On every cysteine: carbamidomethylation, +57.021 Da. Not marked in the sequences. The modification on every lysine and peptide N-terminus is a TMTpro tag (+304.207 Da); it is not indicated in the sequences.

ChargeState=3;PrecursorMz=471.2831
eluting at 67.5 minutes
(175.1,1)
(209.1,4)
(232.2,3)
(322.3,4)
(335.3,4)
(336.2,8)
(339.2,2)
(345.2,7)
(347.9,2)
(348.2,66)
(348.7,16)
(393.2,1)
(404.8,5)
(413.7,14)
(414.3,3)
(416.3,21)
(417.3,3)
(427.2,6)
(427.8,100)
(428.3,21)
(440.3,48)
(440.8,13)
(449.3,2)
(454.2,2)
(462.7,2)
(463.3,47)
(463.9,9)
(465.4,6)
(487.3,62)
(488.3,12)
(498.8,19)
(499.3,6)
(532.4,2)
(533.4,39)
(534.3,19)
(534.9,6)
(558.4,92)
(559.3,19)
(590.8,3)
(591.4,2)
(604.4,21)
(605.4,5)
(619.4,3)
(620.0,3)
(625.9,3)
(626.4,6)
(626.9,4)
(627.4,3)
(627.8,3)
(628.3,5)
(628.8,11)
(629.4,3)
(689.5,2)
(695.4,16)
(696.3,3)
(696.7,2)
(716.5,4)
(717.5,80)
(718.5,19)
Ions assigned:
232.2  y_2
345.2  y_3
416.3  y_4
487.3  y_5
558.4  y_6
695.4  y_7
348.2  y_7 2+
404.8  y_8 2+
440.3  y_9 2+
533.4  b_2
604.4  b_3
717.5  b_4
427.8  b_5 2+
463.3  b_6 2+
498.8  b_7 2+
590.8  b_9 2+
619.4  b_10 2+
417.3  y_4 13C
488.3  y_5 13C
559.3  y_6 13C
605.4  b_3 13C
696.3  y_7 13C
718.5  b_4 13C
Proposed peptides:
* LDALHAAALGR, 99%
PTMs: only the fixed ones
Chemical formula: C56[13C]7H107N17[15N]2O17
Theoretical neutral mass: 1410.8268 Da
Error: +0.5 ppm
Share of listed intensity explained: 77%
Bonds covered: 9 of 10
Neutral mass: 1410.827 Da
Residues the ladder does not order: L1-D2

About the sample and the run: Taxon: Streptomyces formicae. Protein digestion was performed with trypsin. Instrument used: Orbitrap Eclipse. Fragmentation used: CID. Fragment masses are of low resolution, good to about 0.5 m/z.